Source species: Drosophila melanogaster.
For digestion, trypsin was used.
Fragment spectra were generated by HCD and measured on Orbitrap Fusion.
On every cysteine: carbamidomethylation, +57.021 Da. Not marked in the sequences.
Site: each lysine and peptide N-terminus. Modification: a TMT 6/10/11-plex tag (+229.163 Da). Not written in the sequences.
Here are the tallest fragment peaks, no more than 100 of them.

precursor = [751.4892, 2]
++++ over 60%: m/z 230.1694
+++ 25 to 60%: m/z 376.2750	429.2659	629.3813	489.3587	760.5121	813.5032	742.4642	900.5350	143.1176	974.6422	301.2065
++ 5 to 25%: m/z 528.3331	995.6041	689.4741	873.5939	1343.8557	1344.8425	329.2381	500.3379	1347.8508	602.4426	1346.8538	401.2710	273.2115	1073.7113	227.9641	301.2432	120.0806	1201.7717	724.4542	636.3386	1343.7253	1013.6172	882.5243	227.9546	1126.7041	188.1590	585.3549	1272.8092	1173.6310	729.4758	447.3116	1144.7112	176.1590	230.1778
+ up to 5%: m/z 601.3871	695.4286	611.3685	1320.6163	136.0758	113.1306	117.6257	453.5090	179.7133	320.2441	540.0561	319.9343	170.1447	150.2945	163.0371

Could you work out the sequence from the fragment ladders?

Precursor at m/z 751.4892 and 2+, hence neutral mass 1500.964 Da.

y-ion series, C-terminus onward, starting at 19.018 (water plus a proton):
y1 376.2750: +357.2572 = K(+229.16)
y2 489.3587: +113.0837 = L/I
y3 602.4426: +113.0839 = L/I
y4 689.4741: +87.0315 = S
y5 760.5121: +71.0380 = A
y6 873.5939: +113.0818 = L/I
y7 974.6422: +101.0483 = T
y8 1073.7113: +99.0691 = V
y9 1201.7717: +128.0604 = Q
Step from the last y ion to MH+: 300.20 = A with the terminal +229.16

Take a proton (1.007) as the start and read the b series from the N-terminus:
b1 301.2065: +300.1992 = A with the terminal +229.16
b2 429.2659: +128.0594 = Q
b3 528.3331: +99.0672 = V
b4 629.3813: +101.0482 = T
b5 742.4642: +113.0829 = L/I
b6 813.5032: +71.0390 = A
b7 900.5350: +87.0318 = S
b8 1013.6172: +113.0822 = L/I
b9 1126.7041: +113.0869 = L/I
Delta (MH+ - H2O - last b): 357.26 = K(+229.16)

The matched sequence, AQVTLASILK, has a theoretical mass of 1500.965 Da. Note that the steps do not separate L from I.

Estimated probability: 99%
Ions assigned:
whole tag	230.17
a1	273.21
b1	301.21
y1	376.28
a2	401.27
b2	429.27
y2	489.36
a3	500.34
b3	528.33
y9 2+	601.39
y3	602.44
b4-H2O	611.37
b4	629.38
y4	689.47
b5-H2O	724.45
b5	742.46
y5	760.51
b6	813.50
y6	873.59
b7-H2O	882.52
b7	900.54
y7	974.64
b8-H2O	995.60
b8	1013.62
y8	1073.71
b9	1126.70
y9	1201.77